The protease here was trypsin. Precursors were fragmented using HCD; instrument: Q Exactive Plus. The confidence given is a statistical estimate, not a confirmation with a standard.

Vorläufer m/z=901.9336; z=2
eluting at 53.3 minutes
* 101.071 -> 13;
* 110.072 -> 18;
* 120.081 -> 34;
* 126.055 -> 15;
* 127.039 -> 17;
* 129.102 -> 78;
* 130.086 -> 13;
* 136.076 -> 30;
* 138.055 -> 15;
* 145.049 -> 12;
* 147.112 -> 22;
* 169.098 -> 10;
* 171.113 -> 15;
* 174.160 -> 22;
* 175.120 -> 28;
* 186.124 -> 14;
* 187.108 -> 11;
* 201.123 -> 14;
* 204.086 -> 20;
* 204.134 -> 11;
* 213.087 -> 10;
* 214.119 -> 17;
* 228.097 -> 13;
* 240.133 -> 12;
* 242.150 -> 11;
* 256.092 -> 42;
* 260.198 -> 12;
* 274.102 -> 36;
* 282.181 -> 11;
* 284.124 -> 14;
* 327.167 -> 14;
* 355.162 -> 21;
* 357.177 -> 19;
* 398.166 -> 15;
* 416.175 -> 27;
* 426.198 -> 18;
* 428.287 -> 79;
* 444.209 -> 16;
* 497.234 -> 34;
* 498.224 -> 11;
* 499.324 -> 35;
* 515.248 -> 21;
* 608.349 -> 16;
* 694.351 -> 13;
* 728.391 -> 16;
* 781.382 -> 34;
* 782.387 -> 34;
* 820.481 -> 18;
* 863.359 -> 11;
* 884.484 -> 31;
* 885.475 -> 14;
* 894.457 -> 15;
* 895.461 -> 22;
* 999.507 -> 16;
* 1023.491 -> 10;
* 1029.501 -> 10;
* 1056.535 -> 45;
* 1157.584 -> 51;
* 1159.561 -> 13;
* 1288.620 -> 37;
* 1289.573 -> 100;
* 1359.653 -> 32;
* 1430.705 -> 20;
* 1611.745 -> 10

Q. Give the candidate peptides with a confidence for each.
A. NEISAMTGDGVNDAPALK (confidence 0.99)

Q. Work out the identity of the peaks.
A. y4 at 428.287, y1-H2O at 129.102, y12 at 1157.584, y11 at 1056.535, int. TGD-H2O at 256.092, y13 at 1288.620, int. TGD at 274.102, y5 at 499.324, b5-H2O at 497.234, y14 at 1359.653, y9 at 884.484, y1 at 147.112, b5 at 515.248, int. DAPA at 355.162, b3 at 357.177, b4-H2O at 426.198, y7 at 728.391, y10 at 999.507, b4 at 444.209, int. NDAP at 398.166, int. DAP at 284.124, y1-NH3 at 130.086, int. APA at 240.133, y2 at 260.198, b5-NH3 at 498.224, int. PAL at 282.181

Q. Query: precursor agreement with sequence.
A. Since the calculated m/z is 901.9331, the error works out to +0.6 ppm.

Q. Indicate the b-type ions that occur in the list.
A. b3, b4 and b5.